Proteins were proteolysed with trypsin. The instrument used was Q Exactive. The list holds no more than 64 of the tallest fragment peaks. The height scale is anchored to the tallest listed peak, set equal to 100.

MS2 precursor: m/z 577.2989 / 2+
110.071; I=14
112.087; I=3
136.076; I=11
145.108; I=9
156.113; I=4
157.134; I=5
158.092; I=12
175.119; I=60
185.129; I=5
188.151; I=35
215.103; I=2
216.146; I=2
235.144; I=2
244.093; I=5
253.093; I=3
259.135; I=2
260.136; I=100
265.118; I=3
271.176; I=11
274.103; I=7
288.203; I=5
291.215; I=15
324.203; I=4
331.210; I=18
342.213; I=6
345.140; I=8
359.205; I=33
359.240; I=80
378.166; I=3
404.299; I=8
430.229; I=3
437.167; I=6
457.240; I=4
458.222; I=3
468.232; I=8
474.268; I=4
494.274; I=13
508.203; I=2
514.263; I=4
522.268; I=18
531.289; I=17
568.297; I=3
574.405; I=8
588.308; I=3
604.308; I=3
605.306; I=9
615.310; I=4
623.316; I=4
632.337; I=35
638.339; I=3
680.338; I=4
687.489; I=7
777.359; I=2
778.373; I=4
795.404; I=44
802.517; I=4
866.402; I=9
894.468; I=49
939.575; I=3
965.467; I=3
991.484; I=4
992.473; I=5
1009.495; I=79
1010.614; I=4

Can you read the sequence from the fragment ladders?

Precursor m/z 577.2989 at 2+ works out to 1152.583 Da neutral mass.

y series | from C-terminus | start H2O + H+ (19.018):
y1 175.119: +156.101 = R
y2 288.203: +113.084 = L/I
y3 359.240: +71.037 = A
y4 474.268: +115.028 = D
y5 531.289: +57.021 = G
y6 632.337: +101.048 = T
y7 795.404: +163.067 = Y
y8 894.468: +99.064 = V
Interval from the last y ion to the full peptide (MH+): 259.12 = D with the terminal +144.10

b ions, from the N-terminus, starting at a proton (1.007):
b1 260.136: +259.129 = D with the terminal +144.10
b2 359.205: +99.069 = V
b3 522.268: +163.063 = Y
b4 623.316: +101.048 = T
b5 680.338: +57.022 = G
b? 866.402: +186.064 = a gap that fits W, or A + D, or E + G (order open)
Gap between the last b ion and the whole peptide (MH+, less water): 269.18 = a gap that fits L/I + R (order open)

The peptide that matches is (+144.10)-DVYTGDALR, with a calculated mass of 1152.590 Da. The masses do not tell L from I, so that choice is not read from the ladders.

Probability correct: 99%
Peaks accounted for: 112.087 immonium R-NH3, 136.076 immonium Y, 145.108 tag ion, 157.134 int AL-CO, 158.092 y1-NH3, 175.119 y1, 185.129 int AL, 244.093 int GDA, 260.136 b1, 265.118 int YT, 271.176 y2-NH3, 274.103 int TGD, 288.203 y2, 331.210 a2, 342.213 y3-NH3, 345.140 int TGDA, 359.205 b2, 359.240 y3, 437.167 int YTGD, 457.240 y4-NH3, 474.268 y4, 494.274 a3, 514.263 y5-NH3, 522.268 b3, 531.289 y5, 568.297 parent-H2O²⁺, 605.306 b4-H2O, 615.310 y6-NH3, 623.316 b4, 632.337 y6, 680.338 b5, 777.359 b6-H2O, 778.373 y7-NH3, 795.404 y7, 866.402 b7, 894.468 y8